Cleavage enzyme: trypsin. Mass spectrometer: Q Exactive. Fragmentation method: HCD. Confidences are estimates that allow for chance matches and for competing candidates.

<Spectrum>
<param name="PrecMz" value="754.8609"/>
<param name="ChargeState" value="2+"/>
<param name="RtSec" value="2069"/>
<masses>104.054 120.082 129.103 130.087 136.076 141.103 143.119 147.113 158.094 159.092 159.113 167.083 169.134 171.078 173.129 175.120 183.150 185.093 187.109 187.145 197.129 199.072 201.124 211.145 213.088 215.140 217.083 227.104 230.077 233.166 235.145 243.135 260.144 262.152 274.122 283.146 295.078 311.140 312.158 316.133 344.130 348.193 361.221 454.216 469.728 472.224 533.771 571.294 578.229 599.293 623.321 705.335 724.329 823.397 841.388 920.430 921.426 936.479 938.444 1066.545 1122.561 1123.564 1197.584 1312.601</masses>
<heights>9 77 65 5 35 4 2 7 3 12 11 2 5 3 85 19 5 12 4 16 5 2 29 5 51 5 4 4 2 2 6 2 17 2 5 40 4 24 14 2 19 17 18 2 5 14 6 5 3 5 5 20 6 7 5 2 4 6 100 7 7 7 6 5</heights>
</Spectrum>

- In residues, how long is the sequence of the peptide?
  Number of residues: 13.

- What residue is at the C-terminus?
  It is arginine (R).

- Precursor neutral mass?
  1507.707 Da; that is (m/z − 1.00728) times 2.

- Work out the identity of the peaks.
  104.054 [imm M]; 120.082 [imm F]; 158.094 [y1-NH3]; 169.134 [a2]; 175.120 [y1]; 197.129 [b2]; 262.152 [y2]; 312.158 [b3]; 316.133 [internal PSM]; 344.130 [internal PDM]; 361.221 [y3]; 469.728 [y8++]; 472.224 [internal PDMK]; 533.771 [y9++]; 571.294 [b5]; 578.229 [internal PSMFD]; 599.293 [y10++]; 623.321 [y5]; 705.335 [y12++]; 841.388 [y7]; 920.430 [y8-H2O]; 921.426 [y8-NH3]; 938.444 [y8]; 1066.545 [y9]; 1197.584 [y10]; 1312.601 [y11]

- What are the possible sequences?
  VPDMKPSMFDVSR (highly likely, 90%)

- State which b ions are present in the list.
  b2, b3 and b5.